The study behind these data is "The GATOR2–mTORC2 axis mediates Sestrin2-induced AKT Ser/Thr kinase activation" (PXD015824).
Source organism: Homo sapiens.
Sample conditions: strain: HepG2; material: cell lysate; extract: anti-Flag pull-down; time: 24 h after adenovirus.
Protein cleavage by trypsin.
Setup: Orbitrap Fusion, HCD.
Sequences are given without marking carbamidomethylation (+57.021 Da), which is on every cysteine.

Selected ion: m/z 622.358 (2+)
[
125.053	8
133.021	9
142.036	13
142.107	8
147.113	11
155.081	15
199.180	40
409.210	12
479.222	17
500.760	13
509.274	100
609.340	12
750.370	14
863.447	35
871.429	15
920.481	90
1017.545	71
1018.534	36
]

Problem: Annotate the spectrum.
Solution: y1 +K 147.11, y3 +FD 409.21, y6 +NNL 750.37, y7 +L 863.45, y8 +G 920.48, y9 +P 1017.55, y9²⁺ 509.27, y9-NH3²⁺ 500.76, a2 199.18, int(PG) 155.08, int(PGLNNL) 609.34

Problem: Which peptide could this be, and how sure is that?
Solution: LIPGLNNLFDK 99%